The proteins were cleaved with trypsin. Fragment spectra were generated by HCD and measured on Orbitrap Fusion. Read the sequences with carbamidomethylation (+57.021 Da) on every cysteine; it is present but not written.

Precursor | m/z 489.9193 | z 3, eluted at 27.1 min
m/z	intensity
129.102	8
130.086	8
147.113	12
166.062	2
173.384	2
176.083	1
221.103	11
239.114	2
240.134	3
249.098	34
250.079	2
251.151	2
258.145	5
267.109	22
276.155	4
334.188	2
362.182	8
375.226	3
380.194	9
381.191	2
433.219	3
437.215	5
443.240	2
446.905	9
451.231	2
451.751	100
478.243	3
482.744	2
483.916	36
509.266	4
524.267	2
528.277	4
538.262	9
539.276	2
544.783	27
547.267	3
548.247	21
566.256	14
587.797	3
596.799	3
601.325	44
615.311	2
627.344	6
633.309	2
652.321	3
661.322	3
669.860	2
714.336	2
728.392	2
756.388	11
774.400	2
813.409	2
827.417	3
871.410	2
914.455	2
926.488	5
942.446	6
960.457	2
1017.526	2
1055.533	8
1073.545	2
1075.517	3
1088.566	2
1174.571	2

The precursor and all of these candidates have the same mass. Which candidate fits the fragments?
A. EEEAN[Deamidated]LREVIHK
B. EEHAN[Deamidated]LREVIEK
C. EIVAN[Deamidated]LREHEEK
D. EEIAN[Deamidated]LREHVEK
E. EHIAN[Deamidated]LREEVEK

E = EHIAN[Deamidated]LREEVEK.

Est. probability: 99%
Peaks accounted for: y1-H2O at 129.102; y1-NH3 at 130.086; y1 at 147.113; a2 at 239.114; b2-H2O at 249.098; int HI at 251.151; y2-H2O at 258.145; b2 at 267.109; y2 at 276.155; b3-H2O at 362.182; y3 at 375.226; b3 at 380.194; b4-H2O at 433.219; int HIAN[Deamidated] at 437.215; y7-NH3²⁺ at 443.240; y11³⁺ at 446.905; b4 at 451.231; y7²⁺ at 451.751; b8²⁺ at 482.744; p-H2O³⁺ at 483.916; y8²⁺ at 509.266; int LREE at 528.277; b9-H2O²⁺ at 538.262; y9²⁺ at 544.783; b9²⁺ at 547.267; b5-H2O at 548.247; b5 at 566.256; b10-H2O²⁺ at 587.797; b10²⁺ at 596.799; y10²⁺ at 601.325; y5 at 633.309; b11-H2O²⁺ at 652.321; b11²⁺ at 661.322; y11²⁺ at 669.860; y8 at 1017.526; b9-H2O at 1075.517; y9 at 1088.566; b10-H2O at 1174.571